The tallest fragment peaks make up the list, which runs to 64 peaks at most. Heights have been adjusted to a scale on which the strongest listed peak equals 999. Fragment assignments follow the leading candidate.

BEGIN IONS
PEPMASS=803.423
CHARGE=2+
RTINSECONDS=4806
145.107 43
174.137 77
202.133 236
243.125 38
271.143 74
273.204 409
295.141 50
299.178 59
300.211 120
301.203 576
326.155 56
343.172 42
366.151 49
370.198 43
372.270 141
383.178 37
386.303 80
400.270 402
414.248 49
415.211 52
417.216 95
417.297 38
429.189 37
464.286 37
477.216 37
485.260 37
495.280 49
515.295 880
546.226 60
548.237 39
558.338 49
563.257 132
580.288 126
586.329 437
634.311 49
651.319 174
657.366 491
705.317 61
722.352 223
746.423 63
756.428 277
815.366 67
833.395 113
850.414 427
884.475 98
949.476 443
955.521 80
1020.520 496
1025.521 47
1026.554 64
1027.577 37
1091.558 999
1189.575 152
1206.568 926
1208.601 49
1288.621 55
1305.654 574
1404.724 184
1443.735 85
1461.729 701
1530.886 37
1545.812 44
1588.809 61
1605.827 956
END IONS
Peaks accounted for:
a1: 174.137
b1: 202.133
a2: 273.204
b2: 301.203
y3-NH3: 343.172
a3: 372.270
b3: 400.270
y4: 417.216
b4: 515.295
a5: 558.338
y5-NH3: 563.257
y5: 580.288
b5: 586.329
y6: 651.319
b6: 657.366
y7: 722.352
b7: 756.428
y8-NH3: 833.395
y8: 850.414
y9: 949.476
b9: 955.521
y10: 1020.520
b10: 1026.554
y11: 1091.558
y12-NH3: 1189.575
y12: 1206.568
y13-NH3: 1288.621
y13: 1305.654
y14: 1404.724
Proposed sequence: [iTRAQ4plex]-GVVDAAVQAAYGGQR
How sure: confident
Mods: an iTRAQ 4-plex tag on the N-terminus
Elemental formula: C66[13C]3H112N21[15N]O22
Explained intensity: 73%
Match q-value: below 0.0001
Source protein: Isocitrate dehydrogenase [NADP] (DN052_06110, A0A2W1KUY0)
Residues: 46-60
Species: Acidithiobacillus ferrooxidans
Residues whose order the peaks leave open: G12-R15

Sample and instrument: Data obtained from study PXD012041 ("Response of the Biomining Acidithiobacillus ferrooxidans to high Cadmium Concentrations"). This one is from Acidithiobacillus ferrooxidans ATCC 53993. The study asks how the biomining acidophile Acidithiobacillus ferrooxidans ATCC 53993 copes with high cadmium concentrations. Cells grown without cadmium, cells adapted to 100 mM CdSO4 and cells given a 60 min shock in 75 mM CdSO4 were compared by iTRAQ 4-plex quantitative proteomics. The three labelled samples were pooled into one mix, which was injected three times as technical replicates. Experimental condition: strain: ATCC 53993; material: cells; itraq mix: control (114), adapted to 100 mM CdSO4 (115), 60 min shock in 75 mM CdSO4 (116). The protease here was trypsin. Source instrument: TripleTOF 5600.